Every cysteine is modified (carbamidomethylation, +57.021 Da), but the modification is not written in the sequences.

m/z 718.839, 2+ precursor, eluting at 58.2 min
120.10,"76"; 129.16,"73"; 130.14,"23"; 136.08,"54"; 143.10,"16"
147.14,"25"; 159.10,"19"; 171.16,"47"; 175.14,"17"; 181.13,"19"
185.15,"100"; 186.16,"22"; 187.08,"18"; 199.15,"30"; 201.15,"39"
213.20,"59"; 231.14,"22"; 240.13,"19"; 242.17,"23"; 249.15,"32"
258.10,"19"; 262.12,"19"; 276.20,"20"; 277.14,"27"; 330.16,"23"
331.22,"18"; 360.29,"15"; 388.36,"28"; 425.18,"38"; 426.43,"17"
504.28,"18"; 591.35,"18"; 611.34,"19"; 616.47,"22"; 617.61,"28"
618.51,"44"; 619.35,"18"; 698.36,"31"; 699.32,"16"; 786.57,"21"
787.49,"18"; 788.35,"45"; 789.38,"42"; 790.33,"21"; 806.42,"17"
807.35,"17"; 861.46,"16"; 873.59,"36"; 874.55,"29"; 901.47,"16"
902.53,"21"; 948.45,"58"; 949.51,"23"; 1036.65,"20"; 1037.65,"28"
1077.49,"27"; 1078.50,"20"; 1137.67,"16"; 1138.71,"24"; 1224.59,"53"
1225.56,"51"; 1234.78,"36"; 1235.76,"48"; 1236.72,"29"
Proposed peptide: VLFESYSWYDK
Probability: 99%
Modifications: none; Calculated monoisotopic mass: 1435.6660 Da; Matched intensity: 41%; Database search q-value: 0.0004; From protein: Protein DD3-3 (A0A913X3A0); Position in protein: 171-181; Neutral mass: 1435.663 Da; Stretches of unproven order: V1-L2
Peak labels:
120.10: immonium F
129.16: y(1)-18
136.08: immonium Y
147.14: y(1)
159.10: immonium W
185.15: a(2)
213.20: b(2)
262.12: y(2)
360.29: b(3)
425.18: y(3)
611.34: y(4)
698.36: y(5)
699.32: y(5)+i
861.46: y(6)
948.45: y(7)
949.51: y(7)+i
1077.49: y(8)
1078.50: y(8)+i
1224.59: y(9)
1225.56: y(9)+i

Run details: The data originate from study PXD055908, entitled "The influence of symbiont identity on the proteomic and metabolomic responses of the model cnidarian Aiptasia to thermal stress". This one is from Exaiptasia diaphana. Sample conditions: material: host tissue fraction (symbionts removed). Proteins were proteolysed with trypsin. Setup: Orbitrap Fusion Lumos, HCD. The fragment scans are low resolution (about ±0.5 m/z).